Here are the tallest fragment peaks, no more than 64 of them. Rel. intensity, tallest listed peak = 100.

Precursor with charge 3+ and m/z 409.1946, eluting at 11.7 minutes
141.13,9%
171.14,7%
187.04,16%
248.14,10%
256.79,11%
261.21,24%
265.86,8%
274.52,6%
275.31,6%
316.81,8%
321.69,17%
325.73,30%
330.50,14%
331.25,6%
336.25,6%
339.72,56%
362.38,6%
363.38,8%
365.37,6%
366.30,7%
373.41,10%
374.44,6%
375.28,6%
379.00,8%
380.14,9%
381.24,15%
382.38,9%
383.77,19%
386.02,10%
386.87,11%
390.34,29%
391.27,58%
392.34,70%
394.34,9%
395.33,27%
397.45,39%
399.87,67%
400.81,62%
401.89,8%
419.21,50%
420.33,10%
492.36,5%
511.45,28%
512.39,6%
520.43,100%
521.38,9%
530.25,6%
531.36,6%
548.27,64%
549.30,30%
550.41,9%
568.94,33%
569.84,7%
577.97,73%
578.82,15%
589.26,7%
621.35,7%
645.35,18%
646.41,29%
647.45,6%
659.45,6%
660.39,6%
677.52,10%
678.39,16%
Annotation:
ion	m/z
y2+ +TK	248.14
y4+ +GN	419.21
y5+ +E	548.27
y9++	520.43
y10++ +D	577.97
b2+ +AD	187.04
b6+	678.39
y5-H2O+	530.25
b7-H2O++	395.33
y4+ iso1	420.33
Matches:
1. ADKYAEEGNTK (99%)
PTMs: none; Matched intensity: 29%; Residues the ladder does not order: K3-E6, G8-N9, T10-K11

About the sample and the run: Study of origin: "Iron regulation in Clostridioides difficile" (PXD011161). The specimen is from Clostridioides difficile 050-P50-2011. The sample: material: cells (cytoplasmic proteome); genotype: wild type; treatment: low iron; dose: 0.2 µM iron; time: exponential growth phase; medium: Clostridium difficile minimal medium (CDMM). Digest: trypsin. Note that the data were acquired on LTQ Orbitrap Elite with CID fragmentation. The fragment scans are low resolution (about ±0.5 m/z).